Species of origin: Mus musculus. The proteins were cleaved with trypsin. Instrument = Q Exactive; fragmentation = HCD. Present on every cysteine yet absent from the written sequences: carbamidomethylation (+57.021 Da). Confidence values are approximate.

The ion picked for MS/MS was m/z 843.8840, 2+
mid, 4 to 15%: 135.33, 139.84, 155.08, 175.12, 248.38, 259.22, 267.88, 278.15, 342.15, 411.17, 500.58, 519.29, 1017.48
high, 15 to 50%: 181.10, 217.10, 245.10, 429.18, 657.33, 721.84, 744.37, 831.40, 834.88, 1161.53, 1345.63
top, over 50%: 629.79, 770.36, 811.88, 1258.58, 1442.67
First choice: M[+15.9949]PPSPGSWSSPQGAER
ID confidence: firm, 99%
PTMs: oxidation on M1; Chemical formula: C71H107N21O25S; Theoretical neutral mass: 1685.7468 Da; Precursor mass error: +4.0 ppm; Cleavages seen: 10 of 15; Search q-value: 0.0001; Taxon: Mus musculus; Observed mass: 1685.753 Da
Interpreted peaks:
  155.08 internal PG
  175.12 y1
  181.10 b2-CH4SO
  217.10 a2
  245.10 b2
  278.15 b3-CH4SO
  342.15 b3
  411.17 b4-H2O
  429.18 b4
  629.79 y12²⁺
  657.33 y6
  721.84 y14²⁺
  744.37 y7
  770.36 y15²⁺
  811.88 prec-CH4SO²⁺
  831.40 y8
  834.88 prec-H2O²⁺
  1017.48 y9
  1161.53 y11
  1258.58 y12
  1345.63 y13
  1442.67 y14